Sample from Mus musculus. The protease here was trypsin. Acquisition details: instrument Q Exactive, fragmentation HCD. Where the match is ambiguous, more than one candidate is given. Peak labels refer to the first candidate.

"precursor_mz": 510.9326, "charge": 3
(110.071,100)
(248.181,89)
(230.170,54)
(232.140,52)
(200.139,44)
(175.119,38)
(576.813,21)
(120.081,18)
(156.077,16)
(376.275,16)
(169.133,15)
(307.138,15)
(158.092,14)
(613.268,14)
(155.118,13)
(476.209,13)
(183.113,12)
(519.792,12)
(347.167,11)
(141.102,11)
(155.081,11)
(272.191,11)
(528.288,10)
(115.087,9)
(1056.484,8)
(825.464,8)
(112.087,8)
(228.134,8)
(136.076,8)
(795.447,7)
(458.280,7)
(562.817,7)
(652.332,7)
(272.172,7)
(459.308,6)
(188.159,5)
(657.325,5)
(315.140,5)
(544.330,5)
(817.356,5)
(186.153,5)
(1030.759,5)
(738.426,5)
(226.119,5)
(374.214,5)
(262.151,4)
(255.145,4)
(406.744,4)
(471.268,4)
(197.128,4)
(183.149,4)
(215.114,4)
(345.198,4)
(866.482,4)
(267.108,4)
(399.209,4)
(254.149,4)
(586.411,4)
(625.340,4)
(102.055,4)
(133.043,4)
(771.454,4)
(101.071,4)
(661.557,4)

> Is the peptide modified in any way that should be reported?
The answer is yes: a TMT 6/10/11-plex tag on the N-terminus.

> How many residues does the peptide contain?
Length: 12 residues.

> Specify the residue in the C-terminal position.
Arginine (R)

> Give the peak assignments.
y1 +R = 175.12; y2 +G = 232.14; y3 +D = 347.17; y4 +E = 476.21; y5 +H = 613.27; y5^2 = 307.14; y7 +GF = 817.36; b6 = 771.45; y1-NH3 = 158.09; y2-NH3 = 215.11; y10-H2O = 1056.48; immonium E = 102.06; immonium H = 110.07; immonium R-NH3 = 112.09; immonium F = 120.08; intact tag = 230.17

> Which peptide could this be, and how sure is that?
(+229.16)-NIASVGFHEDGR
Certainty: 0.98